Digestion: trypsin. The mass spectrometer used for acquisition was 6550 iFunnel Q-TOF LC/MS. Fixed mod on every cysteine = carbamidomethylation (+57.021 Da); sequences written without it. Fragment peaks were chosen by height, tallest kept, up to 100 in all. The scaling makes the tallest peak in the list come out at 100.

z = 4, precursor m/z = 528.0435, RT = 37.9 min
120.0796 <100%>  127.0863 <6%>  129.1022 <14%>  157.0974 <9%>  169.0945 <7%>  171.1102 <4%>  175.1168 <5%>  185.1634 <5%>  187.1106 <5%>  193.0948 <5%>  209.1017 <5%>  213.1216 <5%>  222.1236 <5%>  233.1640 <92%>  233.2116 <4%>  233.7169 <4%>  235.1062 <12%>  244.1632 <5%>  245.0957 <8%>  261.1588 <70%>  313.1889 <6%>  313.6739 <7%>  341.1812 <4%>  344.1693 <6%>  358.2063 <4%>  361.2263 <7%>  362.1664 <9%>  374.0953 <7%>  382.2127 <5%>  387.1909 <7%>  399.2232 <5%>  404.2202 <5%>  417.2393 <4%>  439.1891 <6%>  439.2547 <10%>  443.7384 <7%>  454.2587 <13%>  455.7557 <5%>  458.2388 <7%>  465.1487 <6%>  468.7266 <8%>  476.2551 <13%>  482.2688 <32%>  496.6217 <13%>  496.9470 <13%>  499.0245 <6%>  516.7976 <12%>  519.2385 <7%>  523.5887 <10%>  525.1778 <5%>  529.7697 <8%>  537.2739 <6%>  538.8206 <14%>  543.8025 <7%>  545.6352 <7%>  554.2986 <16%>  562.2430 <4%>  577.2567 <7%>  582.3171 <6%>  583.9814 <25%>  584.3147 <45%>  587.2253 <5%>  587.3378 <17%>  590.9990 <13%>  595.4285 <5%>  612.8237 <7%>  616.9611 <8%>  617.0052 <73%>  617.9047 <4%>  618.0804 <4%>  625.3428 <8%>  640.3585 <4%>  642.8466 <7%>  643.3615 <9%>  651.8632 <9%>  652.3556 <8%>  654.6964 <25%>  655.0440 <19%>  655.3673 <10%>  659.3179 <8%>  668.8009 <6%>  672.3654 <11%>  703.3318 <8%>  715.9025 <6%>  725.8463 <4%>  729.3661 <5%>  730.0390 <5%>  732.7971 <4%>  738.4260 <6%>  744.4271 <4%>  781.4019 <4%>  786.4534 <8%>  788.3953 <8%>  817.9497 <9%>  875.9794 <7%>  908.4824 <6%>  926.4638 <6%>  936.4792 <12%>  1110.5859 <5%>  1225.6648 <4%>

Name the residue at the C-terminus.
Arginine, symbol R.

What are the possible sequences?
FLVDFGKEPLGPALAHELR (0.99)

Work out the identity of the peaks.
175.1168 y1, 417.2393 y3, 554.2986 y4, 625.3428 y5, 738.4260 y6, 482.2688 y9 2+, 538.8206 y10 2+, 587.3378 y11 2+, 651.8632 y12 2+, 715.9025 y13 2+, 744.4271 y14 2+, 496.6217 y14 3+, 817.9497 y15 2+, 545.6352 y15 3+, 583.9814 y16 3+, 617.0052 y17 3+, 654.6964 y18 3+, 261.1588 b2, 404.2202 b7 2+, 936.4792 b8, 537.2739 y4-NH3, 642.8466 y12-H2O 2+, 643.3615 y12-NH3 2+, 233.1640 a2, 908.4824 a8, 171.1102 internal-LG, 209.1017 internal-AH, 120.0796 immonium F, 584.3147 y16 3+ iso1

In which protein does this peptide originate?
Methanethiol oxidase (SELENBP1, Q13228), residues 442 to 460.